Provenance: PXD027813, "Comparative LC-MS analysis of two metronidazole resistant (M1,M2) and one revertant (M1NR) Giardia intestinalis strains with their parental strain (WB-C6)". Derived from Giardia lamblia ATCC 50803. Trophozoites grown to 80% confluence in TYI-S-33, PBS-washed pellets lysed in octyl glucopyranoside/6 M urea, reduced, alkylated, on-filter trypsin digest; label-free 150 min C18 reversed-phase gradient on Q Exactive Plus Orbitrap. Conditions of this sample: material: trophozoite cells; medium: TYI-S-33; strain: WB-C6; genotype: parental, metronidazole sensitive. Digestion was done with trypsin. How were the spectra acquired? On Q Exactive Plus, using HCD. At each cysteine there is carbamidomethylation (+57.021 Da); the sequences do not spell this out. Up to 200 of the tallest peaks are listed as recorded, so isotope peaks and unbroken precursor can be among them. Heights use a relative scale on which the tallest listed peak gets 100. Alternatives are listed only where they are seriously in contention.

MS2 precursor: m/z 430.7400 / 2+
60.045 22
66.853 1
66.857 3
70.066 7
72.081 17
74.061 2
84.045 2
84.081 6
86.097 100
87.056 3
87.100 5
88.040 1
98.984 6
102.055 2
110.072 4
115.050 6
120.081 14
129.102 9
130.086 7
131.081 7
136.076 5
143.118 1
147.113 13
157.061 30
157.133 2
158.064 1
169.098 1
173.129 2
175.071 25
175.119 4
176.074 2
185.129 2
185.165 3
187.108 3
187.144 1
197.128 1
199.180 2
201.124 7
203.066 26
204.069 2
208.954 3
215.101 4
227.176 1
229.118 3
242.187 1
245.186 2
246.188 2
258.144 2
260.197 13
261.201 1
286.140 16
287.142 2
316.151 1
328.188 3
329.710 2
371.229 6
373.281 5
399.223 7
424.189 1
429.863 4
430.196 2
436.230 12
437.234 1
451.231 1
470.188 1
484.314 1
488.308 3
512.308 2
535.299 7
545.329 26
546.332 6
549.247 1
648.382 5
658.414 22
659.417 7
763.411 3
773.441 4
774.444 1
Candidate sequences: {"SDLGDILK": "99%"}
Mods: none | Chemical formula: C37H65N9O14 | Monoisotopic mass: 859.4651 Da | Precursor error: +0.4 ppm | Intensity explained: 64% | Backbone bonds with an ion: 7 of 7 | Species: Giardia intestinalis
Ion assignments: 60.045 is a1, 84.081 is K-NH3 immonium, 86.097 is L/I immonium, 87.100 is L/I immonium iso1, 88.040 is D immonium, 129.102 is y1-H2O, 130.086 is y1-NH3, 147.113 is y1, 175.071 is a2, 176.074 is a2 iso1, 199.180 is internal-IL-CO, 201.124 is internal-DL-CO, 203.066 is b2, 204.069 is b2 iso1, 227.176 is internal-IL, 229.118 is internal-DL, 242.187 is y2-H2O, 260.197 is y2, 261.201 is y2 iso1, 286.140 is internal-DLG, 287.142 is internal-DLG iso1, 316.151 is b3, 329.710 is y6++, 373.281 is y3, 399.223 is internal-LGDI, 470.188 is b5-H2O, 488.308 is y4, 545.329 is y5, 546.332 is y5 iso1, 658.414 is y6, 659.417 is y6 iso1, 773.441 is y7, 774.444 is y7 iso1